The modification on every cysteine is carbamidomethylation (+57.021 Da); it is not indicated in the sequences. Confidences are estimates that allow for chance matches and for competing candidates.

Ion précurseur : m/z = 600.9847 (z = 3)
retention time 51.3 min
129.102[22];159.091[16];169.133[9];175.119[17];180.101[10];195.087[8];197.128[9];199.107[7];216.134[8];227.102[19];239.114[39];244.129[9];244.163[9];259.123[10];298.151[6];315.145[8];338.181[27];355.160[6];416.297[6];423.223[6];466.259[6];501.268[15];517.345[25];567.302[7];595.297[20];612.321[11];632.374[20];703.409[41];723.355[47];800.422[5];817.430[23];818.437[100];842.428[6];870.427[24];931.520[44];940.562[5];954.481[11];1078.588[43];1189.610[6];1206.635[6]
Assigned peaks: y1 (175.119) | y3 (416.297) | y4 (517.345) | y5 (632.374) | y6 (703.409) | y7 (818.437) | y8 (931.520) | y8++ (466.259) | y9 (1078.588) | y10 (1206.635) | b2 (239.114) | b3 (338.181) | b5 (595.297) | b5++ (298.151) | b6 (723.355) | b7 (870.427) | y7-H2O (800.422) | y10-NH3 (1189.610) | a5 (567.302) | a7 (842.428) | internal WQ (315.145) | imm. W (159.091)
Likeliest peptide: THVAWQFLDADTLKR, confident, 99%
Formula: C82H125N23O23; Calculated monoisotopic mass: 1799.9319 Da; Explained intensity: 73%; Cleavages seen: 11 of 14; Neutral mass: 1799.932 Da; Order not fixed by the main ion series: T1-H2, A4-W5, L13-K14

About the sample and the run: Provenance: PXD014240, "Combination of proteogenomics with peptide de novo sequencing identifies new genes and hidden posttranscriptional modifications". The sample was obtained from Sordaria macrospora. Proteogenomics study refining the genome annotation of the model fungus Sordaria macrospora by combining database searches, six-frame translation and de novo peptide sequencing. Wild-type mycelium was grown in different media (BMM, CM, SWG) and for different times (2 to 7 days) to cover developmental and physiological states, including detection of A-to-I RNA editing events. Experimental condition: strain: R19027 (wild type); genotype: wild type; genome: PRJNA391581; material: mycelium; time: 7 days; medium: BMM liquid medium; method: trypsin digestion, pH 8. Proteins were cut into peptides with trypsin.